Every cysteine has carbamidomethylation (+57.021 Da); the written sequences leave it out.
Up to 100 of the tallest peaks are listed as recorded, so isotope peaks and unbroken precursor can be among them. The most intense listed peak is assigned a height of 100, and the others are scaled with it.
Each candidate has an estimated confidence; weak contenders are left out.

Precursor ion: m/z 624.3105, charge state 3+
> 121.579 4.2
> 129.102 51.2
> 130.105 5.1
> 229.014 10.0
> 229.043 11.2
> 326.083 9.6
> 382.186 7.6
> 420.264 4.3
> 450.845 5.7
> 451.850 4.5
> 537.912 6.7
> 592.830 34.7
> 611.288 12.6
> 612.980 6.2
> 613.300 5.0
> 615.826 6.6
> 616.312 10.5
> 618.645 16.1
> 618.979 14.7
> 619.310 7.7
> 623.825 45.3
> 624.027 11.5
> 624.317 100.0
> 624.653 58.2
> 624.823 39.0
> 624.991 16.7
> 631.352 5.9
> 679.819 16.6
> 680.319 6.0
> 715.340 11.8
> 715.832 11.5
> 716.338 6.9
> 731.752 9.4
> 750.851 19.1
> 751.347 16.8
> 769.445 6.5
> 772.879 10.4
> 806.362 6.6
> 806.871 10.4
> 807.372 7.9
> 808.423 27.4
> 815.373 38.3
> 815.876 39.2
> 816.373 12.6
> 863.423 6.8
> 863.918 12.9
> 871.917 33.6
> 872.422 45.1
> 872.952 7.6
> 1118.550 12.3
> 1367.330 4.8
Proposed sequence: KLEAAHTLEDCASRNR - probable, 90%
Formula: C75H127N27O27S
Calculated mass: 1869.9115 Da
Mass error: -1.0 ppm
Protein: Kinesin light chain 2 (KLC2, Q9H0B6)
Protein positions: 464-479
Species: Homo sapiens
Order not shown by the fragments: T7-D10, C11-R16
Peak identities: 872.422 [y15++ isotope], 815.876 [y14++ isotope], 815.373 [y14++], 871.917 [y15++], 750.851 [y13++], 751.347 [y13++ isotope], 679.819 [y11++], 618.645 [prec-NH3+++], 618.979 [prec-NH3+++ isotope], 611.288 [y10++], 816.373 [y14++ 2nd isotope], 715.340 [y12++], 806.871 [y14-NH3++], 807.372 [y14-NH3++ isotope], 619.310 [prec-NH3+++ 2nd isotope], 382.186 [y6++], 806.362 [y14-H2O++], 680.319 [y11++ isotope]

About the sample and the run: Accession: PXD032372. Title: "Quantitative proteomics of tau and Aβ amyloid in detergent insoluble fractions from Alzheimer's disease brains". Organism(s): Homo sapiens. Conditions of this sample: material: frontal cortex; clinical group: Alzheimer's disease. Protease for the digest: Lys-N. How were the spectra acquired? On Orbitrap Eclipse, using HCD.